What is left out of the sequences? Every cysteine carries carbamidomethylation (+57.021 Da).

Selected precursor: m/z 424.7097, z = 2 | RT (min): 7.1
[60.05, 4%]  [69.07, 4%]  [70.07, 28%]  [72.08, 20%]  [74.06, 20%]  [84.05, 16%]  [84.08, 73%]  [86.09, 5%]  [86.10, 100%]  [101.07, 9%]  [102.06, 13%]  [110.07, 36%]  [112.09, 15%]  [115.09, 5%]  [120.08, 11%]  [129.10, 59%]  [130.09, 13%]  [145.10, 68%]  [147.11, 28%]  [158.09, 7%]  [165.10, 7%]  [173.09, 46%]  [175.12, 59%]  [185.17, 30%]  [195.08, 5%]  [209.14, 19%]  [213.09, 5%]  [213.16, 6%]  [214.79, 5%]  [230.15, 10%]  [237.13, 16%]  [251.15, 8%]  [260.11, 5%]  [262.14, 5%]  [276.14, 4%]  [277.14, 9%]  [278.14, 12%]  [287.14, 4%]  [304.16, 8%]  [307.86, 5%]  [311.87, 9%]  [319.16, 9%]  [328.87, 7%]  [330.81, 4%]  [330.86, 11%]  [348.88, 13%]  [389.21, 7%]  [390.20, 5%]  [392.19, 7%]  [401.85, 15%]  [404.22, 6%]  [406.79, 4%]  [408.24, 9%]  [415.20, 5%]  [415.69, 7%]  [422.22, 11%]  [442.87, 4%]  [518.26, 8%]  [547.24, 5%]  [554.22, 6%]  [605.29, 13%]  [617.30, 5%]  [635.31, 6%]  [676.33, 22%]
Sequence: TAASGAAGDK
Probability: 99%
Alternatives: none found
Modifications: none
Molecular formula: C33H57N11O15
Calculated mass: 847.4036 Da
Precursor error: +1.5 ppm
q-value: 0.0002
Protein: Cytoskeleton-associated protein 5 (CKAP5, Q14008)
Position in protein: 521-530
Labelled peaks: 84.08 K-NH3 immonium; 145.10 a2; 129.10 y1-H2O; 173.09 b2; 147.11 y1; 676.33 y8; 74.06 a1; 605.29 y7; 130.09 y1-NH3; 319.16 y3; 518.26 y6; 390.20 y4; 262.14 y2; 287.14 internal AASG; 60.05 S immonium

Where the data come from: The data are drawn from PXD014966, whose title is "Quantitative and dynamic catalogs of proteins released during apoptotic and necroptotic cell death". The sample comes from Homo sapiens. Conditions of this sample: time: 7 h; method: label-free. The sample was digested using trypsin. Fragmentation: HCD.